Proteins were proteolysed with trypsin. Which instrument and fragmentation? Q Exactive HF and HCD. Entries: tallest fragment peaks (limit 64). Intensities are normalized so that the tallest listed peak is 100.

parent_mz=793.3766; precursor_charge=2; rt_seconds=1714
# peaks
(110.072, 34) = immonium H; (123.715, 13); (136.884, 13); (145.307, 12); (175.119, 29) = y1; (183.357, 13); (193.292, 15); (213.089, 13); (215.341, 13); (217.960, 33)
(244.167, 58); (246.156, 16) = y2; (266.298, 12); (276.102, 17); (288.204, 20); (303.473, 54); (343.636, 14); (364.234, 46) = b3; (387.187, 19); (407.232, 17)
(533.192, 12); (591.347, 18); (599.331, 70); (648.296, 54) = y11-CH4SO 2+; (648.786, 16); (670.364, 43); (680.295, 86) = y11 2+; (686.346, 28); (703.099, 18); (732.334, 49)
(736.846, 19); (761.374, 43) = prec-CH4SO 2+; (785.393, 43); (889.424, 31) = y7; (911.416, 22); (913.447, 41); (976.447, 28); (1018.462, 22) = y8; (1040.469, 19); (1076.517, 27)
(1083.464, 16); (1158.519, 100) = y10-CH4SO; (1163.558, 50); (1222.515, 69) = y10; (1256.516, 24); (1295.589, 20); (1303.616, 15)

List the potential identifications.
{"ILHGM[+15.9949]ETFHEEAR": 0.99}

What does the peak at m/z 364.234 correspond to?
It is b3 at m/z 364.234: the first 3 residues (ILH), charge 1+.

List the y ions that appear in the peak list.
y1, y2, y7, y8, y10 and y11.